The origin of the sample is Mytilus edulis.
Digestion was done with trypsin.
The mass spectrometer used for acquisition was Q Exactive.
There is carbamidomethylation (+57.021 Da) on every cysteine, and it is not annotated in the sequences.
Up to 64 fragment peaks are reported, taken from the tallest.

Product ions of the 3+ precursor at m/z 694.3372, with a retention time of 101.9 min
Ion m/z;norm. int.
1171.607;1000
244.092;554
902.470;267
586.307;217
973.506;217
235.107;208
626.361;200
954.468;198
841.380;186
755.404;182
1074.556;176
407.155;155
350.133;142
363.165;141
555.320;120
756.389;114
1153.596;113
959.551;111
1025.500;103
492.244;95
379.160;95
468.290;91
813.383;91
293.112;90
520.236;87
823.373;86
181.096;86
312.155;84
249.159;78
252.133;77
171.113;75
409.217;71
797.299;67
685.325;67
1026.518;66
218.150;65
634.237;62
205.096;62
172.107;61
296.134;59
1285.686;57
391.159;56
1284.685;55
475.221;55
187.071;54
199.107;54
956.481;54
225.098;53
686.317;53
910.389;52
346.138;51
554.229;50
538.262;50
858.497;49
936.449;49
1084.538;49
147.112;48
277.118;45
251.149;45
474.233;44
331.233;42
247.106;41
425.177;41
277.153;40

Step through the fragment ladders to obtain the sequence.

The 3+ precursor ion, m/z 694.3372, has neutral mass 2079.990 Da.

y ladder as read from the C-terminus, with water plus a proton (19.018) as the base:
y1 147.112: +128.094 = K
y2 218.150: +71.038 = A
y3 331.233: +113.083 = L/I
y4 468.290: +137.057 = H
y5 555.320: +87.030 = S
y6 626.361: +71.041 = A
y7 755.404: +129.043 = E
y8 902.470: +147.066 = F
y9 973.506: +71.036 = A
y10 1074.556: +101.050 = T
y11 1171.607: +97.051 = P
y12 1284.685: +113.078 = L/I
Difference between MH+ and the last y ion: 796.31 = unidentified residues

b ladder from the N-terminus, baseline proton = 1.007:
b(n) 244.092: +243.085 = possibly D + Q, or E + N, or G + W (order not shown)
b(n) 391.159: +147.067 = F
b(n) 634.237: +243.078 = possibly D + Q, or E + N (order not shown)
b(n) 797.299: +163.062 = Y
b(n) 910.389: +113.090 = L/I

These singly charged ions give only part of the sequence: [243.085 Da]F[243.078 Da]YLPTAFEASHLAK. Any L could be I.

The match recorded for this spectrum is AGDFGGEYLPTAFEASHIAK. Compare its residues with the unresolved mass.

AGD weighs 243.086, for the gap of 243.085.
GGE weighs 243.086, for the gap of 243.078.
Calculated mass 2079.990 Da; observed 2079.990 Da.

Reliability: near certain
Annotation: 1171.61 is y11 | 244.09 is b3 | 902.47 is y8 | 586.31 is y11++ | 973.51 is y9 | 626.36 is y6 | 755.40 is y7 | 1074.56 is y10 | 407.16 is int(GGEY) | 350.13 is int(GEY) | 363.17 is a4 | 555.32 is y5 | 1153.60 is y11-H2O | 468.29 is y4 | 293.11 is int(EY) | 181.10 is int(PT-H2O) | 249.16 is int(YL-CO) | 171.11 is int(PT-CO) | 409.22 is int(ASHI) | 797.30 is b8 | 218.15 is y2 | 634.24 is b7 | 205.10 is int(FG) | 296.13 is int(ASH) | 1285.69 is y12 M+1 | 391.16 is b4 | 1284.69 is y12 | 187.07 is int(GE) | 199.11 is int(PT) | 956.48 is y9-NH3 | 225.10 is int(SH) | 910.39 is b9 | 147.11 is y1 | 277.12 is int(FE) | 251.15 is int(HI) | 331.23 is y3 | 425.18 is int(EASH) | 277.15 is int(YL)